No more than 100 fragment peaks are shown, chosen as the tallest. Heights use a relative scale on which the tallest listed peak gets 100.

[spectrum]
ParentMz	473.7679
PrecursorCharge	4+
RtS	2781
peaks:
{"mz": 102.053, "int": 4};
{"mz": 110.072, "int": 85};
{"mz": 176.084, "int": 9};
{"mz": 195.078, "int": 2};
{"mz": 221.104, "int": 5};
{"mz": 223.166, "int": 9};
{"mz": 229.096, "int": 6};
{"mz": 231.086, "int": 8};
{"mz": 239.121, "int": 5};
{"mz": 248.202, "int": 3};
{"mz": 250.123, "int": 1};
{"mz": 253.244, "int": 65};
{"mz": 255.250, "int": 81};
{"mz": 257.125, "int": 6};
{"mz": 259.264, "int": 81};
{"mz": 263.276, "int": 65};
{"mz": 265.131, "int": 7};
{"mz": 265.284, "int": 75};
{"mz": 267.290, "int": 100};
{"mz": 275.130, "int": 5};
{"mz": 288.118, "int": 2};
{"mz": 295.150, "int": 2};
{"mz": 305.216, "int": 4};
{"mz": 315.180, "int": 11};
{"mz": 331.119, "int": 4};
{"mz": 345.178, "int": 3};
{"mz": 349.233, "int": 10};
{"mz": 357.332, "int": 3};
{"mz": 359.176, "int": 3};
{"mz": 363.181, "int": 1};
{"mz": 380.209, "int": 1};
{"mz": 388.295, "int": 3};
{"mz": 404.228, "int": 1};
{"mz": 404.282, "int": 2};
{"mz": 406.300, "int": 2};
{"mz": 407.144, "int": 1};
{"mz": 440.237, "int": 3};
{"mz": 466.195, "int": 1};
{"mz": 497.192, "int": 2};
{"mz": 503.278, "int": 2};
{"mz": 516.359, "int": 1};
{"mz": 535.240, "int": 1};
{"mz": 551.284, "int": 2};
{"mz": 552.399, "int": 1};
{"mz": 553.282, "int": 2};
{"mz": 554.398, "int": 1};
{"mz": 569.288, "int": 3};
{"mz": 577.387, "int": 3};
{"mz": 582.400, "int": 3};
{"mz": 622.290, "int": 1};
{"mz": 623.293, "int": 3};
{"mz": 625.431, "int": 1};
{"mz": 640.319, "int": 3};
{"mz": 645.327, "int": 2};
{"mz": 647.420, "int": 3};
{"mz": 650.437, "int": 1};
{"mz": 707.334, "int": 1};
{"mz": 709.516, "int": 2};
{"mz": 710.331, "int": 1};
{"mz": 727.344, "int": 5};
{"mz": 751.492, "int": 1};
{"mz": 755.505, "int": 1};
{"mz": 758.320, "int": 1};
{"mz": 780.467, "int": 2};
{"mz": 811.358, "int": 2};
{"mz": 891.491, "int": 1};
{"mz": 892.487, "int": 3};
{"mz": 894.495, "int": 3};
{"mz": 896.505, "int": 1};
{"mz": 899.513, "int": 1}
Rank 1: (+304.21)-K(+304.21)AEDLSAEQHR, 90%
PTMs: a TMTpro tag on the N-terminus and a TMTpro tag on K1
Molecular formula: C68[13C]14H136N20[15N]4O26
Calculated mass: 1891.0409 Da
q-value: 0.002
Species: Cricetulus griseus
Precursor neutral mass: 1891.042 Da
Residues the ladder does not order: K1-L5, Q9-R11
Fragment ions: imm(H) = 110.072; y2-NH3 = 295.150; cleaved tag = 305.216; y3 = 440.237; y4 = 569.288; y5-NH3 = 623.293; y5 = 640.319; a1 = 709.516; y6-NH3 = 710.331; y6 = 727.344

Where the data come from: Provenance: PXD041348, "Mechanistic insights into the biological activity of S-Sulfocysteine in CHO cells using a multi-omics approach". The sample is from Cricetulus griseus. Sample details: run type: fraction series; strain: CHO-K1 GS; material: cells; extract: tryptic peptides, high pH reversed-phase fraction; fraction: fraction 2. Digestion: trypsin. Tandem mass spectra were obtained on timsTOF Pro.